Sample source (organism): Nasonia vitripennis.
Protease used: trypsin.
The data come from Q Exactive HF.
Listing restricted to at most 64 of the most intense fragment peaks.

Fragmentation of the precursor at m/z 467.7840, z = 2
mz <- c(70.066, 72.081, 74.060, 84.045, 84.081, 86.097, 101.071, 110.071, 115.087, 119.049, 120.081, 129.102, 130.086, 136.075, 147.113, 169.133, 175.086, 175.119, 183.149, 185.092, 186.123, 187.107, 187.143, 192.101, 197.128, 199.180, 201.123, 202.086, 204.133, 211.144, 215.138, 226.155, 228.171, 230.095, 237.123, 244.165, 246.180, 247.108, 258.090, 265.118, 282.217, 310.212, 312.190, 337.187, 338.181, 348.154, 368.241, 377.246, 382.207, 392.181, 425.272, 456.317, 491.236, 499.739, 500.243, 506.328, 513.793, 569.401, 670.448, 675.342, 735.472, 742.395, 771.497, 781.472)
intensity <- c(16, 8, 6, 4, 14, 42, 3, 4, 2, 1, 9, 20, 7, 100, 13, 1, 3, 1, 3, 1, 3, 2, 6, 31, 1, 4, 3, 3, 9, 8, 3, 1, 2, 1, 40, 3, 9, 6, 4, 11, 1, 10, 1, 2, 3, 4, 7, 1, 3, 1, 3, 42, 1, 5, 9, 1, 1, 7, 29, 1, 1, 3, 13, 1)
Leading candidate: YTTLPLVK
How sure: 99%
Modified residues: none
Elemental formula: C45H75N9O12
Calculated monoisotopic mass: 933.5535 Da
Precursor mass error: -0.1 ppm
Cleavages seen: 6 of 7
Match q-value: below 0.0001
Protein match: Uncharacterized protein (A0A7M7Q3P4)
Taxon: Nasonia vitripennis
Measured neutral mass: 933.553 Da
Order taken from the database: P5-L6
Ions assigned: 136.075 is immonium Y | 456.317 is y4 | 86.097 is immonium L/I | 237.123 is a2 | 670.448 is y6 | 129.102 is y1-H2O | 70.066 is immonium P | 84.081 is immonium K-NH3 | 147.113 is y1 | 771.497 is y7 | 265.118 is b2 | 310.212 is internal PLV | 246.180 is y2 | 72.081 is immonium V | 211.144 is internal LP | 569.401 is y5 | 130.086 is y1-NH3 | 74.060 is immonium T | 247.108 is b2-H2O | 187.143 is internal TL-CO | 348.154 is b3-H2O | 215.138 is internal TL | 183.149 is internal LP-CO | 425.272 is internal TLPL | 228.171 is y2-H2O | 312.190 is internal TLP | 197.128 is internal TL-H2O | 377.246 is y7-H2O++